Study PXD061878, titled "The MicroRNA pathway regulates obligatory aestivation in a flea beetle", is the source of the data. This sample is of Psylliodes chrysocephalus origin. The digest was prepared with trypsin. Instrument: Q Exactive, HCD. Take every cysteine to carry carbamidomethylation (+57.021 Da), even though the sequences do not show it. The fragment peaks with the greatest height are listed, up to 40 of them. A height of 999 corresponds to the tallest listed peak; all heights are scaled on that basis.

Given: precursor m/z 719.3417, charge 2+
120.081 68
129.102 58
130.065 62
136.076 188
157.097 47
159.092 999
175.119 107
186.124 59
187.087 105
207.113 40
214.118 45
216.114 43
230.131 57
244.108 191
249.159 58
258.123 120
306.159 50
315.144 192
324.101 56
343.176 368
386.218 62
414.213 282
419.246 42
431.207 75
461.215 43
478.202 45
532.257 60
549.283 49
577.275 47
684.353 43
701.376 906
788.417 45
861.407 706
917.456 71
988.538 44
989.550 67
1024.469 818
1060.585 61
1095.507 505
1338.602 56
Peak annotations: y1 +R at 175.119; y2 +M at 306.159; y3 +L at 419.246; y6 +PAN at 701.376; y7 +C at 861.407; y7++ at 431.207; y8 +Y at 1024.469; y9 +A at 1095.507; y11 +GW at 1338.602; b2 +VG at 157.097; b3 +W at 343.176; b4 +A at 414.213; b5 +Y at 577.275; y6-NH3 at 684.353; a2 at 129.102; a4 at 386.218; a5 at 549.283; GW-CO internal at 216.114; WA-CO internal at 230.131; GW internal at 244.108; WA internal at 258.123; GWA internal at 315.144; YC internal at 324.101; Imm-Y at 136.076; Imm-W at 159.092
Best match: VGWAYCPANLMR [very high, 99%]
Elemental formula: C64H96N18O16S2 | Theoretical neutral mass: 1436.6693 Da | Precursor mass error: -0.3 ppm | Intensity explained: 87% | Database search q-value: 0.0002 | Source protein: Aminotransferase class I/classII large domain-containing protein (PSYICH_LOCUS2442, A0A9P0G679) | Measured neutral mass: 1436.669 Da | Stretches of unproven order: P7-N9